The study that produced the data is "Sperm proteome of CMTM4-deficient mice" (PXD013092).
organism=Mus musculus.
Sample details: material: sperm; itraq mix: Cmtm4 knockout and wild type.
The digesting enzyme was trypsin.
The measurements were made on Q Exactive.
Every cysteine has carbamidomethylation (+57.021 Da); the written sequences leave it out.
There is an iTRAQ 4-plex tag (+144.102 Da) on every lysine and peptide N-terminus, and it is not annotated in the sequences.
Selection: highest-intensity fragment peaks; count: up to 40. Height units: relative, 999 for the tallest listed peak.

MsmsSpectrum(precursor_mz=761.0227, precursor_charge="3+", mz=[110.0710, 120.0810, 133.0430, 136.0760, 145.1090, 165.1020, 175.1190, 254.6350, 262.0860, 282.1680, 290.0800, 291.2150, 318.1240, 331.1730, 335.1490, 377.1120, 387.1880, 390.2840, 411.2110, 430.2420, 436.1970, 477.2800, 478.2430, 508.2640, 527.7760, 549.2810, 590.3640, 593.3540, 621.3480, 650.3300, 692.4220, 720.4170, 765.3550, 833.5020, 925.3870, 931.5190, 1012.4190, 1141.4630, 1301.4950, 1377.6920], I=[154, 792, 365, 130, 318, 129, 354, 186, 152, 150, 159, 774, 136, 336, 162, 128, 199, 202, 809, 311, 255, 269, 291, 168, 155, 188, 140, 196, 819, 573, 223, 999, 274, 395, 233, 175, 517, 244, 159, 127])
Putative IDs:
- HEPLVLFCESCDTLTCR - 99%
Modifications: only the fixed ones | Theoretical neutral mass: 2280.0459 Da | Backbone bonds with an ion: 16 of 16 | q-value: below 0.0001 | Species: Mus musculus | Order taken from the database: none
Fragment ions: immonium H at 110.07; immonium F at 120.08; immonium C(cam) at 133.04; cleaved tag at 145.11; y1 at 175.12; b3++ at 254.64; int(TC) at 262.09; b1 at 282.17; int(CE) at 290.08; y2-NH3 at 318.12; y2 at 335.15; int(CES) at 377.11; b2 at 411.21; y3 at 436.20; b3 at 508.26; y4 at 549.28; a4 at 593.35; b4 at 621.35; y5 at 650.33; a5 at 692.42; b5 at 720.42; y6 at 765.36; b6 at 833.50; y7 at 925.39; y8 at 1012.42; y9 at 1141.46; y10 at 1301.50